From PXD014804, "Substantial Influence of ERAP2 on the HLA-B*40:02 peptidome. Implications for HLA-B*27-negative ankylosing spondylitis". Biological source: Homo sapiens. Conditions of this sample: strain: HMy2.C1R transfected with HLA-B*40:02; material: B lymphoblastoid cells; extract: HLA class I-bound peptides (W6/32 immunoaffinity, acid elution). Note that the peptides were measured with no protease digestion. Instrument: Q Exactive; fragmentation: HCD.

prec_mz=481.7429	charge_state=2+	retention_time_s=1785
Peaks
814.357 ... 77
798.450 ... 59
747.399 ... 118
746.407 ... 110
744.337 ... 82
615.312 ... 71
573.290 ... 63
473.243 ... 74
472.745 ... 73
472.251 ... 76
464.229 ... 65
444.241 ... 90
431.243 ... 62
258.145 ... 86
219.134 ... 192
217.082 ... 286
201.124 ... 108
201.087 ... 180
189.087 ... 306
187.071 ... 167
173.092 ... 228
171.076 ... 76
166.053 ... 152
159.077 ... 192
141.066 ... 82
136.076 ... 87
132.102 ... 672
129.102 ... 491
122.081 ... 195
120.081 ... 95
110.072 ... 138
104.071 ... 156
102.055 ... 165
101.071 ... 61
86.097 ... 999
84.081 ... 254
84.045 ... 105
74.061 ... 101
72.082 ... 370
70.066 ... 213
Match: SEKVENGSL
Confidence: 0.99
Also possible: none in contention
Modified residues: none | Calculated mass: 961.4716 Da | Error: -0.4 ppm | Intensity explained: 56% | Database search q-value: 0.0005 | Protein: Phosphatidylinositol 3,4,5-trisphosphate 3-phosphatase and dual-specificity protein phosphatase PTEN (PTEN, P60484) | Organism: Homo sapiens | Measured neutral mass: 961.471 Da
Annotation:
132.102  y1
219.134  y2
746.407  y7
217.082  b2
444.241  b4
573.290  b5
201.124  y2-18
258.145  y3-18
814.357  b8-17
189.087  a2
472.745  p-18^2
72.082  immonium V
84.045  immonium E-18
84.081  immonium K-17
86.097  immonium L/I
102.055  immonium E
473.243  p-18^2 isotope